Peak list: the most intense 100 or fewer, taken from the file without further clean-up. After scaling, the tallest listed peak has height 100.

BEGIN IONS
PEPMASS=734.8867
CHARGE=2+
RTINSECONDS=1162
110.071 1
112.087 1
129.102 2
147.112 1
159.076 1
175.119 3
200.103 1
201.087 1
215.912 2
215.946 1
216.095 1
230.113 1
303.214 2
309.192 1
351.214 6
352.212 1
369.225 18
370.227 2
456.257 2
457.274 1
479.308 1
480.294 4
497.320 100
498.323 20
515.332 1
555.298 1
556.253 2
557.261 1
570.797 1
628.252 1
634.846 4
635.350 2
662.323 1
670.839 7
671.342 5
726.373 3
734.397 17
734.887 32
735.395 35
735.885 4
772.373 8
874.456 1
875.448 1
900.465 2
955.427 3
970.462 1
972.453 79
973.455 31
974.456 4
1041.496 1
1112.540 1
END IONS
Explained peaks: 147.112 y1, 303.214 y2, 497.320 y4, 634.846 y10 2+, 201.087 b2, 456.257 b4, 972.453 b8, 129.102 y1-H2O, 479.308 y4-H2O, 480.294 y4-NH3, 955.427 b8-NH3, 726.373 precursor-NH3 2+, 734.887 precursor 2+, 351.214 int PPR, 110.071 immonium H, 112.087 immonium R-NH3, 498.323 y4 M+1, 635.350 y10 2+ M+1, 735.395 precursor 2+ M+1, 973.455 b8 M+1, 974.456 b8 M+2
Peptide call: AEVRTHYDPPRK
Est. probability: 0.90
Competing matches: none found
Calculated mass: 1467.7583 Da
Precursor neutral mass: 1467.759 Da

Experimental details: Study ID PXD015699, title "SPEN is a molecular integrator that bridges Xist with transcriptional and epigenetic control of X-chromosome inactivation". The analysed material came from Mus musculus. Conditions of this sample: material: nuclear extract; extract: GFP-trap immunoprecipitate. Peptides were produced with trypsin as the protease. Acquisition: HCD on Q Exactive HF-X.